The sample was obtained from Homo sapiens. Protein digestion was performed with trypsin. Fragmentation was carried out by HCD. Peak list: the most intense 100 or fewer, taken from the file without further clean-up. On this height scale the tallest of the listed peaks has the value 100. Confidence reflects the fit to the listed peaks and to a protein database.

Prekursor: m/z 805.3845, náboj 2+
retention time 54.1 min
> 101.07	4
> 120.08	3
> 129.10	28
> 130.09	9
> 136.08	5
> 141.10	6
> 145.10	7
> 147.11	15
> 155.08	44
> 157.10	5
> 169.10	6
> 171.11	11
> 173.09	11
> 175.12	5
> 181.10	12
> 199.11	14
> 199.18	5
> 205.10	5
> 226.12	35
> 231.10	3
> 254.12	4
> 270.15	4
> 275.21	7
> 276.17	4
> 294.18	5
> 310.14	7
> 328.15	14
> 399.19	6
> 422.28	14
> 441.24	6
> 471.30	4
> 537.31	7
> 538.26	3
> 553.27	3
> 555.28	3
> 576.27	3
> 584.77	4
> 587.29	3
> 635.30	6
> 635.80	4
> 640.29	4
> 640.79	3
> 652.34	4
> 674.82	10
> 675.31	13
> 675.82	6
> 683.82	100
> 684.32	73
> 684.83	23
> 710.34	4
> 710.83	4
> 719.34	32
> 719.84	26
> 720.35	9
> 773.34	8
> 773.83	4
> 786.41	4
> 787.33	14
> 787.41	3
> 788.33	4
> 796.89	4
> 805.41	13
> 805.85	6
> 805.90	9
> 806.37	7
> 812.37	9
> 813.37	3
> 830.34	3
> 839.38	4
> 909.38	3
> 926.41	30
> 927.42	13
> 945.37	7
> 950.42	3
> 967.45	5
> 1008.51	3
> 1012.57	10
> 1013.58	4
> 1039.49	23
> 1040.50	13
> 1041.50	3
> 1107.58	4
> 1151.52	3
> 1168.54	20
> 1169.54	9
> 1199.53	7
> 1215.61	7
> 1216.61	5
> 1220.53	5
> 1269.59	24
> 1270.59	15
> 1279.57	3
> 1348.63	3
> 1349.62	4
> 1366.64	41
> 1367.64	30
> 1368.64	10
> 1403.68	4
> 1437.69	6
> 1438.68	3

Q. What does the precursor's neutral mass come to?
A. The neutral mass is 1608.754 Da, from (m/z − 1.00728) × 2.

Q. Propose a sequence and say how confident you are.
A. ATAPTELNC[Carbamidomethyl]DDFKK
How sure: 99%
Close rivals: -

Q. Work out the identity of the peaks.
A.
F immonium	120.08
y1-H2O	129.10
y1-NH3	130.09
int(AP-CO)	141.10
a2	145.10
y1	147.11
b2-H2O	155.08
int(AP)	169.10
int(PT-CO)	171.11
b2	173.09
int(PT-H2O)	181.10
int(PT)	199.11
b3-H2O	226.12
int(TE)	231.10
int(TAP)	270.15
y2	275.21
int(FK)	276.17
int(PTE-H2O)	310.14
int(PTE)	328.15
int(APTE)	399.19
y3	422.28
int(PTEL)	441.24
y4	537.31
b6-H2O	553.27
int(PTELN)	555.28
y9++	584.77
y10++	635.30
y10++ isotope	635.80
y5	652.34
y11-H2O++	674.82
y11-NH3++	675.31
y11-NH3++ isotope	675.82
y11++	683.82
y11++ isotope	684.32
y11++ 2nd isotope	684.83
y12-H2O++	710.34
y12-NH3++	710.83
y12++	719.34
y12++ isotope	719.84
y12++ 2nd isotope	720.35
y6	812.37
y6 isotope	813.37
y7-NH3	909.38
y7	926.41
y7 isotope	927.42
y8	1039.49
y8 isotope	1040.50
y8 2nd isotope	1041.50
y9-NH3	1151.52
y9	1168.54
y9 isotope	1169.54
y10	1269.59
y10 isotope	1270.59
y11-H2O	1348.63
y11-NH3	1349.62
y11	1366.64
y11 isotope	1367.64
y11 2nd isotope	1368.64
y12	1437.69
y12 isotope	1438.68

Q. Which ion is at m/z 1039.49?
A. The peak at m/z 1039.49 is assigned to y8, which represents the last 8 residues (LNCDDFKK), charge 1+.

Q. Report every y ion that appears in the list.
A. y1, y2, y3, y4, y5, y6, y7, y8, y9, y10, y11 and y12.

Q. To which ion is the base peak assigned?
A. The annotation at m/z 683.82 is y11++, which stands for the last 11 residues (PTELNCDDFKK), charge 2+.

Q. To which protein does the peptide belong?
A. Serine protease inhibitor Kazal-type 5 (SPINK5, Q9NQ38), residues 89 to 102.